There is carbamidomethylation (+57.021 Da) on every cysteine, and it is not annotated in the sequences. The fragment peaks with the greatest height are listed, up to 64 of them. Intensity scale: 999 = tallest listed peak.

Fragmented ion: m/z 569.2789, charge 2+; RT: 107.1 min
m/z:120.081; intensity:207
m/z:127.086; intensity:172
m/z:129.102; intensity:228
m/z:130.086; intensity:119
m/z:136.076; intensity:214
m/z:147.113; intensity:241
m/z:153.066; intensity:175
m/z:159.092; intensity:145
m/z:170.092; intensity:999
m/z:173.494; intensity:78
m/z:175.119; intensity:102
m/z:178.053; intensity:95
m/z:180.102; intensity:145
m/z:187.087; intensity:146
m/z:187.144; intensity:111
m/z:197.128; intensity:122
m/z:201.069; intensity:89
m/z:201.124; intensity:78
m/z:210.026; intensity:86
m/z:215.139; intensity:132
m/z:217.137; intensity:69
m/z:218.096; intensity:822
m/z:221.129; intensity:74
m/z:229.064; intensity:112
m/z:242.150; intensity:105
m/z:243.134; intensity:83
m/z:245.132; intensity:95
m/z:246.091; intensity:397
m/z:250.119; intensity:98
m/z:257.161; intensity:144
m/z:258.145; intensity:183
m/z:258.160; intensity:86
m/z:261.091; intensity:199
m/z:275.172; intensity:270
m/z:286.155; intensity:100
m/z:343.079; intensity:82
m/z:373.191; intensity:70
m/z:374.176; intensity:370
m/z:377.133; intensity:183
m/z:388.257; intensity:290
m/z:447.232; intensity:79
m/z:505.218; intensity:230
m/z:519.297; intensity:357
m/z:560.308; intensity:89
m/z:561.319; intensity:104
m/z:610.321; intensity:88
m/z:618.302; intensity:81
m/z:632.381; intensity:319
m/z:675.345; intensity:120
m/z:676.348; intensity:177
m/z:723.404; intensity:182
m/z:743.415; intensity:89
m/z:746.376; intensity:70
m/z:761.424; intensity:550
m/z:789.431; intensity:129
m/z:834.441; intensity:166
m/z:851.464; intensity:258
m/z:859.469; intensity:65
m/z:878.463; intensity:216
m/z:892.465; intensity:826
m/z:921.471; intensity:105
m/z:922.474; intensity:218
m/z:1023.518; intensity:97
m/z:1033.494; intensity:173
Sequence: NMMEIMIQK
Posterior probability: 99%
Modifications: none
Formula: C47H84N12O14S3
Precursor error: +3.5 ppm
Matched intensity: 47%
Backbone bonds with an ion: 7 of 8
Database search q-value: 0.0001
Source protein: Nuclear factor NF-kappa-B p100 subunit (Nfkb2, Q9WTK5)
Species: Mus musculus
Neutral mass: 1136.543 Da
Peak labels:
y7	892.465
a2	218.096
y6	761.424
b2	246.091
int(MEI)	374.176
y4	519.297
y5	632.381
y3	388.257
y2	275.172
y1	147.113
int(MMEI)	505.218
y1-H2O	129.102
y2-NH3	258.145
b3	377.133
y2-H2O	257.161
y1-NH3	130.086
b2-NH3	229.064
y6-H2O	743.415
int(MIQ)	373.191

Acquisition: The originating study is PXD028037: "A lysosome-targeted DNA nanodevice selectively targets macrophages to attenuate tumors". Material from Mus musculus was analysed. The sample was digested using trypsin. Instrument and fragmentation method: Orbitrap Fusion Lumos, HCD.